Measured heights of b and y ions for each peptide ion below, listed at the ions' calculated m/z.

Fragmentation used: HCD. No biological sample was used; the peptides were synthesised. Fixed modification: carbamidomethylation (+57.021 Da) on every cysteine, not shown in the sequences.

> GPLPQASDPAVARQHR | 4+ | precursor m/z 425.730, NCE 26
(155.08 m/z, 8) b2
(175.12 m/z, 5) y1
(268.17 m/z, 7) b3
(312.18 m/z, 26) y2
(334.19 m/z, 2) y5^2+
(365.22 m/z, 2) b4
(383.73 m/z, 11) y6^2+
(419.24 m/z, 14) y7^2+
(467.77 m/z, 100) y8^2+
(478.25 m/z, 5) y13^3+
(493.28 m/z, 9) b5
(525.28 m/z, 13) y9^2+
(564.31 m/z, 6) b6
(568.80 m/z, 15) y10^2+
(604.32 m/z, 13) y11^2+
(668.35 m/z, 2) y12^2+
(766.37 m/z, 3) b8

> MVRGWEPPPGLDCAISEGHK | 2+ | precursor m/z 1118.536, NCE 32
(284.17 m/z, 12) y2
(341.19 m/z, 12) y3
(557.27 m/z, 19) y5
(630.32 m/z, 6) b5
(670.35 m/z, 6) y6
(759.36 m/z, 100) b6
(856.41 m/z, 12) b7
(901.42 m/z, 12) y8
(1045.48 m/z, 12) b19^2+
(1335.65 m/z, 19) b12
(1380.66 m/z, 6) y13
(1477.71 m/z, 56) y14
(1679.80 m/z, 12) b15
(1895.88 m/z, 6) b17
(1952.90 m/z, 6) b18

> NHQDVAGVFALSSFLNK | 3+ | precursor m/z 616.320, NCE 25
(147.11 m/z, 5) y1
(252.11 m/z, 2) b2
(261.16 m/z, 17) y2
(333.15 m/z, 2) b6^2+
(348.19 m/z, 1) y6^2+
(361.66 m/z, 10) b7^2+
(374.24 m/z, 8) y3
(380.17 m/z, 2) b3
(404.73 m/z, 6) y7^2+
(411.20 m/z, 43) b8^2+
(440.25 m/z, 2) y8^2+
(484.73 m/z, 59) b9^2+
(495.19 m/z, 3) b4
(513.78 m/z, 15) y9^2+
(520.25 m/z, 49) b10^2+
(521.31 m/z, 12) y4
(576.79 m/z, 11) b11^2+
(594.26 m/z, 9) b5
(608.34 m/z, 34) y5
(620.31 m/z, 6) b12^2+
(665.30 m/z, 10) b6
(695.37 m/z, 97) y6
(722.32 m/z, 63) b7
(808.46 m/z, 72) y7
(821.39 m/z, 100) b8
(879.49 m/z, 46) y8
(968.46 m/z, 15) b9
(1026.56 m/z, 28) y9
(1039.50 m/z, 26) b10
(1152.58 m/z, 1) b11
(1182.65 m/z, 1) y11

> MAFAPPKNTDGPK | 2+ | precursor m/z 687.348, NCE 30
(147.11 m/z, 6) y1
(203.08 m/z, 28) b2
(244.17 m/z, 4) y2
(301.19 m/z, 19) y3
(350.15 m/z, 50) b3
(421.19 m/z, 11) b4
(477.26 m/z, 76) y9^2+
(512.77 m/z, 12) y10^2+
(518.24 m/z, 4) b5
(586.31 m/z, 10) y11^2+
(621.83 m/z, 5) y12^2+
(631.30 m/z, 5) y6
(759.40 m/z, 6) y7
(856.45 m/z, 20) y8
(857.43 m/z, 9) b8
(953.51 m/z, 100) y9
(1024.54 m/z, 13) y10
(1073.51 m/z, 5) b10
(1171.61 m/z, 5) y11

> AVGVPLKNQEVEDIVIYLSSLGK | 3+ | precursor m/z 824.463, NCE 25
(147.11 m/z, 14) y1
(171.11 m/z, 17) b2
(204.13 m/z, 14) y2
(228.13 m/z, 31) b3
(317.22 m/z, 6) y3
(327.20 m/z, 68) b4
(404.25 m/z, 27) y4
(491.28 m/z, 35) y5
(518.79 m/z, 11) b10^2+
(568.33 m/z, 8) b11^2+
(604.37 m/z, 30) y6
(632.85 m/z, 8) b12^2+
(690.36 m/z, 85) b13^2+
(746.90 m/z, 49) b14^2+
(767.43 m/z, 65) y7
(796.44 m/z, 73) b15^2+
(852.98 m/z, 12) b16^2+
(880.51 m/z, 69) y8
(934.51 m/z, 10) b17^2+
(968.03 m/z, 4) y17^2+
(979.58 m/z, 60) y9
(991.05 m/z, 4) b18^2+
(1036.58 m/z, 17) b10
(1073.09 m/z, 100) y19^2+
(1092.67 m/z, 4) y10
(1135.65 m/z, 7) b11
(1151.14 m/z, 17) y21^2+
(1207.69 m/z, 18) y11
(1264.69 m/z, 5) b12
(1336.74 m/z, 12) y12
(1379.72 m/z, 10) b13
(1435.80 m/z, 4) y13
(1492.80 m/z, 4) b14

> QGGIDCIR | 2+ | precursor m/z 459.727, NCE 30
(175.12 m/z, 20) y1
(186.09 m/z, 4) b2
(243.11 m/z, 3) b3
(288.20 m/z, 9) y2
(338.68 m/z, 2) y5^2+
(448.23 m/z, 44) y3
(563.26 m/z, 100) y4
(676.34 m/z, 6) y5
(733.37 m/z, 23) y6
(790.39 m/z, 21) y7

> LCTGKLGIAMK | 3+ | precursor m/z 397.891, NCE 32
(147.11 m/z, 100) y1
(274.12 m/z, 16) b2
(278.15 m/z, 38) y2
(349.19 m/z, 28) y3
(380.74 m/z, 11) y7^2+
(409.25 m/z, 11) y8^2+
(459.78 m/z, 15) y9^2+
(462.27 m/z, 11) y4
(519.30 m/z, 48) y5
(539.79 m/z, 22) y10^2+
(560.29 m/z, 11) b5
(632.38 m/z, 48) y6
(730.39 m/z, 7) b7
(760.47 m/z, 7) y7
(817.50 m/z, 21) y8
(918.54 m/z, 6) y9

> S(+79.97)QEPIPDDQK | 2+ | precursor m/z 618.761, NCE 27
(147.11 m/z, 2) y1
(275.17 m/z, 7) y2
(296.06 m/z, 14) b2
(301.64 m/z, 1) y5^2+
(390.20 m/z, 4) y3
(406.71 m/z, 7) y7^2+
(425.11 m/z, 19) b3
(471.23 m/z, 1) y8^2+
(505.23 m/z, 2) y4
(602.28 m/z, 78) y5
(635.24 m/z, 2) b5
(715.36 m/z, 3) y6
(812.41 m/z, 100) y7
(941.46 m/z, 8) y8

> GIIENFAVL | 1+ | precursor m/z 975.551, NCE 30
(171.11 m/z, 43) b2
(231.17 m/z, 21) y2
(284.20 m/z, 100) b3
(413.24 m/z, 51) b4
(527.28 m/z, 34) b5
(674.35 m/z, 100) b6
(745.39 m/z, 53) b7
(844.46 m/z, 30) b8